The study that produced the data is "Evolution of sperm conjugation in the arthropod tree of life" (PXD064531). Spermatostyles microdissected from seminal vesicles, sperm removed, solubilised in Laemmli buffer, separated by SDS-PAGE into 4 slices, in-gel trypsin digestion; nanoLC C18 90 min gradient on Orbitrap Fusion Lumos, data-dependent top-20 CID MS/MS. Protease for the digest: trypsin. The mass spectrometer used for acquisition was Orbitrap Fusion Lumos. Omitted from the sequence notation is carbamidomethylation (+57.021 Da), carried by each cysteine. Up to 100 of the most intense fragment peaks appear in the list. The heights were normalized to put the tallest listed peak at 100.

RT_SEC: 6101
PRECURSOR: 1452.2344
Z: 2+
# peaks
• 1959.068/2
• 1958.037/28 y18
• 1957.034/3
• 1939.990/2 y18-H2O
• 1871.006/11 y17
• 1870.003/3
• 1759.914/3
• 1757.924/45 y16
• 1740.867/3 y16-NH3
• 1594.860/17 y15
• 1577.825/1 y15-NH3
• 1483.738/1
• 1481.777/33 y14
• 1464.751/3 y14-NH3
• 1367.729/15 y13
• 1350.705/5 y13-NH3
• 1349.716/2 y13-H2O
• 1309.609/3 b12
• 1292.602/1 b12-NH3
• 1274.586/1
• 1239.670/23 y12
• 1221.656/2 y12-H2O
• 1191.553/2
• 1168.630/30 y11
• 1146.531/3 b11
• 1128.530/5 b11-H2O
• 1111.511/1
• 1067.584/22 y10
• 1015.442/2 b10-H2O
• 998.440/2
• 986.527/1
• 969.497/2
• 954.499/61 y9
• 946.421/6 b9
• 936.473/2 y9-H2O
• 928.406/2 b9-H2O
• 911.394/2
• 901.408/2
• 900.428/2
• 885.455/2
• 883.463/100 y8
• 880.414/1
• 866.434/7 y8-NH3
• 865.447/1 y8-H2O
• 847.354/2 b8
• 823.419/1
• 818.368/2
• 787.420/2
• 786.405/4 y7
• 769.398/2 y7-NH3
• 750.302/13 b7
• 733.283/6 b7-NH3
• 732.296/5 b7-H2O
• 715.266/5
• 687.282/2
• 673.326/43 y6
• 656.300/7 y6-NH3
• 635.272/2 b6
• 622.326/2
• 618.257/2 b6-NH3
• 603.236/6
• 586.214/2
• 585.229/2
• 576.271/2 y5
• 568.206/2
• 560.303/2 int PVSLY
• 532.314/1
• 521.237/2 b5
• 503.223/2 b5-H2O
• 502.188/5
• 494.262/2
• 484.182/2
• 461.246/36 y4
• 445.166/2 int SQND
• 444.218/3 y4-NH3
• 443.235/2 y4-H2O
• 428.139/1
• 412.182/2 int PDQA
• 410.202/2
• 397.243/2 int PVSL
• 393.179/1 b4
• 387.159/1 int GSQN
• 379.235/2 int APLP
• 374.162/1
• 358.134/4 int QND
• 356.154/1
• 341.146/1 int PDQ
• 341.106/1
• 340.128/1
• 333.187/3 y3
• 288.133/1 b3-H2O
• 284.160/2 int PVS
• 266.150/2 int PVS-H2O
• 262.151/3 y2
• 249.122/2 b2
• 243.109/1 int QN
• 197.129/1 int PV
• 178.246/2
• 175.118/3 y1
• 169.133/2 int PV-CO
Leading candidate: FTGSQNDPVSLYLNQATLAPLPDQASR - 0.99
Modified residues: none
Elemental formula: C127H199N35O43
Mass error: +2.8 ppm
Bonds covered: 24 of 26
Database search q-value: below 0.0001
Precursor neutral mass: 2902.454 Da